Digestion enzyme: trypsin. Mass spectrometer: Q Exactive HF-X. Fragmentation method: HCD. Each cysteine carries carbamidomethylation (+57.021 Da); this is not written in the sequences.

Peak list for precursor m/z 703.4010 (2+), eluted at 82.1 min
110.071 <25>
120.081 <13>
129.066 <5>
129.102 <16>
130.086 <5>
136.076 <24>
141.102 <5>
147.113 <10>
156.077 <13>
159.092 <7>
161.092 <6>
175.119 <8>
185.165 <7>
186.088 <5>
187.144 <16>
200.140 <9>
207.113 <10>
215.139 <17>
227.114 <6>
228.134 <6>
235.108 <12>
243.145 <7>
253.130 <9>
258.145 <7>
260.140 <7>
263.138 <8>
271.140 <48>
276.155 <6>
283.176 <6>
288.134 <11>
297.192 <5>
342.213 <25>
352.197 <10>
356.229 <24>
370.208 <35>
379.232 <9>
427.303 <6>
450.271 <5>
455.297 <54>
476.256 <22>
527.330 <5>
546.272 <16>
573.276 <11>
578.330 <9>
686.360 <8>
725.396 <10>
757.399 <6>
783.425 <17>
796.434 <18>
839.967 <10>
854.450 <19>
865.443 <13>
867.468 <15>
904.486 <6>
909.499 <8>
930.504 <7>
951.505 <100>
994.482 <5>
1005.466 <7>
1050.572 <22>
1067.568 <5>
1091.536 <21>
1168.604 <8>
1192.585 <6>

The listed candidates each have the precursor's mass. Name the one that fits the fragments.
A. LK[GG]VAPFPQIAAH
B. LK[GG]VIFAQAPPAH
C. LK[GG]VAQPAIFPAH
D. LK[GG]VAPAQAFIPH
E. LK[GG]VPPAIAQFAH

Select E (LK[GG]VPPAIAQFAH). For the b and y ions, the match counts are 8 for A, 7 for B, 7 for C, 8 for D and 11 for E.

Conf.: confident, 99%
Peak labels: Imm-H at 110.07 | Imm-F at 120.08 | y1 at 156.08 | y2 at 227.11 | b2 at 356.23 | internal PPAI at 379.23 | a3 at 427.30 | internal PPAIA at 450.27 | b3 at 455.30 | y9^2 at 476.26 | y5 at 573.28 | internal PPAIAQ at 578.33 | y6 at 686.36 | y7 at 757.40 | y8 at 854.45 | y9 at 951.51 | y10 at 1050.57